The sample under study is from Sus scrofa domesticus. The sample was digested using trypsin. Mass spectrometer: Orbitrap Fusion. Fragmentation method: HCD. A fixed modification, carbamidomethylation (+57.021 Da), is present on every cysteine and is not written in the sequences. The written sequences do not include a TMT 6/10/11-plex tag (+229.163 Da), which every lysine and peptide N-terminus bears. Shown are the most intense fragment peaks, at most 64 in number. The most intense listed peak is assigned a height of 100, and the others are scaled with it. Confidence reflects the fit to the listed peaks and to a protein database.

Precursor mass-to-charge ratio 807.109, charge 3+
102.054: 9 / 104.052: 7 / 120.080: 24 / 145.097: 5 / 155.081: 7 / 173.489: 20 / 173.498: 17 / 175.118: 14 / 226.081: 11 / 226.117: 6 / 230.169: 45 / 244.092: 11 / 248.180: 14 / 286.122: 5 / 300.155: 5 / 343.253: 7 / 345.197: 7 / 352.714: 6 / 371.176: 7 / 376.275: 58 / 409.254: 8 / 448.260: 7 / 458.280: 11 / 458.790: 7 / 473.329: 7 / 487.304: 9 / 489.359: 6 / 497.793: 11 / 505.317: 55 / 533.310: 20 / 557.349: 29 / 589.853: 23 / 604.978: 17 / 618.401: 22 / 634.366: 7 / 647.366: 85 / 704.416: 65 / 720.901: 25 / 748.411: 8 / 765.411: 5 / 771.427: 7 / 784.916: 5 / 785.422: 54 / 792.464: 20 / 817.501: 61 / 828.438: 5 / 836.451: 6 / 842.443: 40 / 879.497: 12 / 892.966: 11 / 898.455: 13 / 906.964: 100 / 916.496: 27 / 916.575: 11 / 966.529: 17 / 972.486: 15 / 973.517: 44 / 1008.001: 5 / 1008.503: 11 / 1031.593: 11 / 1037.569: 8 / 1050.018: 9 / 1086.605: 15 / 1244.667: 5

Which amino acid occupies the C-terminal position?
R, that is, arginine.

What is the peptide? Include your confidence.
DIVFLVDGSSALGPANFQAIR
Estimated confidence: almost certain, 99%

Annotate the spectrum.
175.12 is y1+, 487.30 is y4+, 634.37 is y5+, 748.41 is y6+, 916.50 is y8+, 973.52 is y9+, 1086.61 is y10+, 1244.67 is y12+, 345.20 is b1+, 458.28 is b2+, 557.35 is b3+, 704.42 is b4+, 817.50 is b5+, 916.58 is b6+, 1031.59 is b7+, 226.12 is int. GPA, 120.08 is imm. F, 230.17 is whole tag

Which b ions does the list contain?
b1, b2, b3, b4, b5, b6 and b7.